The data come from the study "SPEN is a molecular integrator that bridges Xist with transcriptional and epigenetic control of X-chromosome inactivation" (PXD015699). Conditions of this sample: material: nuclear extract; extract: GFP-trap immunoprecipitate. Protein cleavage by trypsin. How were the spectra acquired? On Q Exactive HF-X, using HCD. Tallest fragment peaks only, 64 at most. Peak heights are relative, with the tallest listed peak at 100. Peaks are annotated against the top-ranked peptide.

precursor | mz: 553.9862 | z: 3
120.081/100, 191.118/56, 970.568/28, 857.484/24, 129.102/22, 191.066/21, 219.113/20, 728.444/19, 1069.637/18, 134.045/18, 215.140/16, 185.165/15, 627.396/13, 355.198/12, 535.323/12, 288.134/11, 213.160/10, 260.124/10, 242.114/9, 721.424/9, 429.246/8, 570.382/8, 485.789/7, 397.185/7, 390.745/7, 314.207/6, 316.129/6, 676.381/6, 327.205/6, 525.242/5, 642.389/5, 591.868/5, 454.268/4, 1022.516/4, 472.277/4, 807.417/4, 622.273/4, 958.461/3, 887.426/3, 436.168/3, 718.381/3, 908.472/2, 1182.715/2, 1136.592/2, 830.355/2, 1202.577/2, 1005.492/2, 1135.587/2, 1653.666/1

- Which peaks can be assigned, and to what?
  627.396 [y6] | 728.444 [y7 +T] | 857.484 [y8 +E] | 429.246 [y8²⁺] | 970.568 [y9 +I] | 485.789 [y9²⁺] | 1069.637 [y10 +V] | 535.323 [y10²⁺] | 1182.715 [y11 +I] | 591.868 [y11²⁺] | 642.389 [y12²⁺ +T] | 721.424 [y14²⁺ +SA] | 219.113 [b2 +AF] | 288.134 [b3-H2O] | 191.118 [a2] | 185.165 [IV-CO internal] | 213.160 [IV internal] | 215.140 [TI internal] | 242.114 [SAT-H2O internal] | 260.124 [SAT internal] | 314.207 [TIV internal] | 120.081 [immonium F]

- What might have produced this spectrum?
  AFSATIVIETGPLKGR (99%)

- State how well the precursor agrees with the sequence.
  The error is +0.7 ppm relative to the theoretical m/z of 553.9858.

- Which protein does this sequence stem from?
  DNA/RNA-binding protein KIN17 (Kin, Q8K339), residues 362 to 377.

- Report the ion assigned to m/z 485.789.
  m/z 485.789 is labelled y9²⁺, which refers to the last 9 residues (IETGPLKGR), charge 2+.

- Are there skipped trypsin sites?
  1; cleavage was missed after K14.